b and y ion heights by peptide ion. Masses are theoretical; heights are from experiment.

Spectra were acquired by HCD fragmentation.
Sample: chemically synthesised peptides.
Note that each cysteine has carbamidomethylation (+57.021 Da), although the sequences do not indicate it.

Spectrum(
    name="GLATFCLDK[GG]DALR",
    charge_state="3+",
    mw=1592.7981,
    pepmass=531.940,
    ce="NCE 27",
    ions={171.113: (430, "b2"), 175.119: (90, "y1"), 242.150: (120, "b3"), 288.203: (60, "y2"), 343.198: (30, "b4"), 358.706: (50, "y5^2"), 359.240: (100, "y3"), 416.220: (30, "y6^2"), 472.762: (40, "y7^2"), 474.267: (160, "y4"), 552.777: (360, "y8^2"), 626.311: (619, "y9^2"), 676.835: (480, "y10^2"), 712.354: (999, "y11^2"), 716.405: (120, "y5"), 831.432: (270, "y6"), 944.516: (240, "y7"), 1104.547: (190, "y8"), 1251.615: (50, "y9")}
)

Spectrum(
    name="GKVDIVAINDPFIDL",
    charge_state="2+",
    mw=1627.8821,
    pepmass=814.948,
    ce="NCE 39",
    ions={132.102: (454, "y1"), 186.124: (829, "b2"), 247.129: (999, "y2"), 285.192: (454, "b3"), 342.208: (34, "b7^2"), 360.213: (114, "y3"), 400.219: (897, "b4"), 507.281: (23, "y4"), 513.303: (760, "b5"), 604.334: (148, "y5"), 612.372: (522, "b6"), 683.409: (624, "b7"), 796.493: (307, "b8"), 910.536: (91, "b9"), 1025.563: (431, "b10"), 1122.615: (23, "b11"), 1269.684: (79, "b12")}
)

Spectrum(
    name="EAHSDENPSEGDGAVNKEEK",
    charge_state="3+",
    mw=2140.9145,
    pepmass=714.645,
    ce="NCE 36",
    ions={147.113: (120, "y1"), 276.155: (140, "y2"), 324.172: (10, "y5^2"), 338.146: (300, "b3"), 373.706: (40, "y6^2"), 392.149: (60, "b7^2"), 405.198: (110, "y3"), 409.224: (20, "y7^2"), 425.178: (100, "b4"), 437.735: (140, "y8^2"), 440.675: (50, "b8^2"), 484.191: (40, "b9^2"), 495.249: (30, "y9^2"), 523.759: (60, "y10^2"), 533.293: (180, "y4"), 540.205: (180, "b5"), 588.281: (30, "y11^2"), 631.797: (30, "y12^2"), 647.336: (380, "y5"), 669.247: (270, "b6"), 680.323: (110, "y13^2"), 746.404: (230, "y6"), 783.290: (999, "b7"), 817.441: (70, "y7"), 874.463: (320, "y8"), 880.343: (20, "b8"), 902.895: (10, "y17^2"), 967.375: (40, "b9"), 989.490: (100, "y9"), 1046.511: (350, "y10"), 1096.418: (20, "b10"), 1175.554: (150, "y11"), 1262.586: (80, "y12"), 1268.466: (10, "b12"), 1359.639: (40, "y13"), 1396.525: (10, "b14")}
)

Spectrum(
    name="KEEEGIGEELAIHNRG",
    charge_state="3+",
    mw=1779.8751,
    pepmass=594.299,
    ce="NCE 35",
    ions={232.140: (50, "y2"), 242.125: (500, "y4^2"), 258.145: (70, "b2"), 298.667: (220, "y5^2"), 334.185: (160, "y6^2"), 346.183: (380, "y3"), 372.182: (20, "b7^2"), 387.187: (50, "b3"), 390.727: (120, "y7^2"), 436.703: (20, "b8^2"), 455.249: (40, "y8^2"), 483.242: (999, "y4"), 501.225: (30, "b9^2"), 516.230: (40, "b4"), 519.770: (20, "y9^2"), 548.281: (90, "y10^2"), 573.251: (90, "b5"), 596.326: (559, "y5"), 604.823: (20, "y11^2"), 633.333: (50, "y12^2"), 667.363: (649, "y6"), 686.336: (130, "b6"), 697.855: (20, "y13^2"), 743.357: (80, "b7"), 762.376: (20, "y14^2"), 780.448: (190, "y7"), 826.897: (20, "y15^2"), 872.400: (110, "b8"), 909.490: (100, "y8"), 1001.442: (180, "b9"), 1038.533: (30, "y9"), 1095.554: (140, "y10"), 1114.526: (30, "b10"), 1185.563: (30, "b11")}
)

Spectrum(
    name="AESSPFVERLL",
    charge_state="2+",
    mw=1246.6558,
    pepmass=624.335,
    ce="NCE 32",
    ions={132.102: (10, "y1"), 201.087: (470, "b2"), 245.186: (20, "y2"), 288.119: (90, "b3"), 375.151: (20, "b4"), 388.737: (10, "y6^2"), 401.287: (80, "y3"), 437.263: (609, "y7^2"), 480.779: (50, "y8^2"), 530.330: (200, "y4"), 629.398: (240, "y5"), 776.466: (240, "y6"), 873.519: (999, "y7"), 960.551: (160, "y8"), 1003.484: (10, "b9"), 1047.583: (420, "y9")}
)

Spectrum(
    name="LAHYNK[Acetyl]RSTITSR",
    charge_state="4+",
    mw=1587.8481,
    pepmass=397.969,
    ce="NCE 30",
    ions={175.119: (200, "y1"), 182.103: (40, "y3^2"), 185.128: (10, "b2"), 262.151: (300, "y2"), 309.172: (10, "b7^3"), 322.187: (150, "b3"), 363.199: (999, "y3"), 410.735: (40, "y7^2"), 463.254: (120, "b7^2"), 468.916: (300, "y11^3"), 476.283: (80, "y4"), 485.251: (40, "b4"), 492.595: (240, "y12^3"), 495.788: (120, "y8^2"), 506.770: (110, "b8^2"), 552.810: (160, "y9^2"), 557.294: (210, "b9^2"), 577.330: (10, "y5"), 599.294: (40, "b5"), 634.341: (529, "y10^2"), 664.362: (30, "y6"), 702.871: (30, "y11^2")}
)

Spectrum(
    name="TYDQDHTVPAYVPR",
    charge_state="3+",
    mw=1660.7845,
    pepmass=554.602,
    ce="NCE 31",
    ions={175.119: (70, "y1"), 265.118: (140, "b2"), 272.172: (130, "y2"), 351.700: (480, "y6^2"), 371.240: (80, "y3"), 380.145: (30, "b3"), 380.648: (30, "b6^2"), 431.172: (80, "b7^2"), 520.288: (70, "y9^2"), 534.303: (310, "y4"), 577.801: (30, "y10^2"), 605.341: (240, "y5"), 641.831: (40, "y11^2"), 699.344: (509, "y12^2"), 702.393: (999, "y6"), 760.290: (50, "b6"), 780.876: (130, "y13^2"), 801.462: (100, "y7"), 861.337: (90, "b7"), 902.509: (90, "y8"), 960.406: (60, "b8"), 1039.568: (10, "y9")}
)

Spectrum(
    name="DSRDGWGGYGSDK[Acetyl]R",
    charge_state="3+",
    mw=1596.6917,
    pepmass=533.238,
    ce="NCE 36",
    ions={175.119: (90, "y1"), 203.066: (10, "b2"), 274.145: (30, "y4^2"), 345.224: (679, "y2"), 359.167: (30, "b3"), 384.188: (10, "y6^2"), 387.662: (50, "b7^2"), 416.173: (50, "b8^2"), 460.251: (120, "y3"), 474.194: (40, "b4"), 531.216: (80, "b5"), 547.283: (200, "y4"), 604.305: (999, "y5"), 717.295: (90, "b6"), 767.368: (140, "y6"), 774.317: (110, "b7"), 824.390: (100, "y7"), 831.338: (509, "b8"), 881.411: (100, "y8"), 994.401: (10, "b9"), 1051.423: (10, "b10")}
)

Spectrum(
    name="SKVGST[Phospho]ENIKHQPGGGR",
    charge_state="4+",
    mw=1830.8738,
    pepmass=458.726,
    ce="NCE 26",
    ions={175.119: (30, "y1"), 216.134: (440, "b2"), 222.122: (490, "y5^2"), 289.162: (60, "y3"), 315.203: (150, "b3"), 346.183: (230, "y4"), 354.680: (90, "y7^2"), 355.197: (90, "y10^3"), 372.224: (30, "b4"), 398.211: (30, "y11^3"), 418.728: (160, "y8^2"), 443.236: (999, "y5"), 463.889: (40, "b12^3"), 475.270: (90, "y9^2"), 506.567: (230, "y14^3"), 532.291: (150, "y10^2"), 534.254: (60, "b15^3"), 539.590: (450, "y15^3"), 553.261: (60, "b16^3"), 571.295: (60, "y6"), 596.813: (90, "y11^2"), 631.300: (50, "b11^2"), 695.330: (80, "b12^2"), 708.354: (60, "y7"), 759.346: (60, "y14^2")}
)

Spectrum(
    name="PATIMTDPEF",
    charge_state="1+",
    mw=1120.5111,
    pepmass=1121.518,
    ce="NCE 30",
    ions={169.097: (230, "b2"), 270.145: (999, "b3"), 383.229: (709, "b4"), 392.182: (559, "y3"), 514.269: (200, "b5"), 615.317: (110, "b6"), 730.344: (799, "b7")}
)